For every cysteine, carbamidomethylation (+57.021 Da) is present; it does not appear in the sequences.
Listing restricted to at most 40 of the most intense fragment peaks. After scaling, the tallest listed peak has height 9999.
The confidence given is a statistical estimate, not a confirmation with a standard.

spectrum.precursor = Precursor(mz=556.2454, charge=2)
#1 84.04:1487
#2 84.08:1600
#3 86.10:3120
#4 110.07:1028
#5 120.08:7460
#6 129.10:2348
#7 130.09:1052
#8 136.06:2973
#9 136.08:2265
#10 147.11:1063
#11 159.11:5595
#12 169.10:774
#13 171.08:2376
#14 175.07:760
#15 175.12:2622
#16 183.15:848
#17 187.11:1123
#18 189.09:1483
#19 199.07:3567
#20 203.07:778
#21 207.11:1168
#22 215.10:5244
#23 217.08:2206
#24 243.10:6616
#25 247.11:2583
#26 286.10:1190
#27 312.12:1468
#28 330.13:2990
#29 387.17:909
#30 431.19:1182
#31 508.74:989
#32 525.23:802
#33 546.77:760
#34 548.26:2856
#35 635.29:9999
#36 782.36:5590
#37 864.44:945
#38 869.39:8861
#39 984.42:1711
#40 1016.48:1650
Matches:
#1 [Delta:H(2)C(2)]-TDSFSCNVR, moderate
Matched peaks:
635.29,y(5)
869.39,y(7)
120.08,imm. F
243.10,b(2)
782.36,y(6)
215.10,a(2)
330.13,b(3)
548.26,y(4)
175.12,y(1)
984.42,y(8)
312.12,b(3)-H2O
203.07,internal DS
175.07,internal DS-CO

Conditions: The sample was taken from Mus musculus. The sample was digested using trypsin. Note that the data were acquired on Q Exactive HF with HCD fragmentation.